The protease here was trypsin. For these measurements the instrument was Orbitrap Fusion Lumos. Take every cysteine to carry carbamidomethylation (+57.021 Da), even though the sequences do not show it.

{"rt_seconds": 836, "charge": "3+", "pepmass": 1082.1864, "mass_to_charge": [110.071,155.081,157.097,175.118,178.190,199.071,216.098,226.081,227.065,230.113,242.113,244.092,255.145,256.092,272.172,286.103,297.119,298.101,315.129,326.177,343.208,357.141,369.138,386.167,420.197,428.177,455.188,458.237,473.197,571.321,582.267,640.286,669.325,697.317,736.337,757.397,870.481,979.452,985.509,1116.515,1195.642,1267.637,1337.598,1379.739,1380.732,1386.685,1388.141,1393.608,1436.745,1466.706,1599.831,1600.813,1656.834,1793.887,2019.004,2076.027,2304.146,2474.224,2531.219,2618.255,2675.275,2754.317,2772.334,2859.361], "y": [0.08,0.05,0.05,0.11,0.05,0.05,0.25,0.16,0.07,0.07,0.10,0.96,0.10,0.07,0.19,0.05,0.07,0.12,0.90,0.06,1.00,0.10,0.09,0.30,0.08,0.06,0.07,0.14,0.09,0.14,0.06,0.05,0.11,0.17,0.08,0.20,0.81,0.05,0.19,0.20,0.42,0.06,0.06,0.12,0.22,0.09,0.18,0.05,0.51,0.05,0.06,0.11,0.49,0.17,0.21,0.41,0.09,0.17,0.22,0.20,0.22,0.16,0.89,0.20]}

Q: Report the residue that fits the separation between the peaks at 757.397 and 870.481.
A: gap=113.084; residue=leucine or isoleucine (L/I); residue mass=113.084

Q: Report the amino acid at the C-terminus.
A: Arginine (R)

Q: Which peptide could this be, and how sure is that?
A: NEAASPGSGGGGGGLGPGAHGYGPSPIDLWLDAPR
Conf.: 99%

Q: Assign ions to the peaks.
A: 175.118 y1 | 272.172 y2 | 343.208 y3 | 458.237 y4 | 571.321 y5 | 757.397 y6 | 870.481 y7 | 985.509 y8 | 1195.642 y10 | 1379.739 y12 | 1436.745 y13 | 1599.831 y14 | 1656.834 y15 | 1793.887 y16 | 2019.004 y19 | 2076.027 y20 | 2474.224 y26 | 2531.219 y27 | 2618.255 y28 | 2675.275 y29 | 2772.334 y30 | 1386.685 y30^2 | 2859.361 y31 | 244.092 b2 | 315.129 b3 | 386.167 b4 | 473.197 b5 | 1337.598 b30^2 | 255.145 y2-17 | 326.177 y3-17 | 2754.317 y30-18 | 226.081 b2-18 | 227.065 b2-17 | 297.119 b3-18 | 298.101 b3-17 | 369.138 b4-17 | 455.188 b5-18 | 216.098 a2 | 155.081 internal PG | 230.113 internal AAS | 242.113 internal SPG | 420.197 internal PGAHG | 110.071 H immonium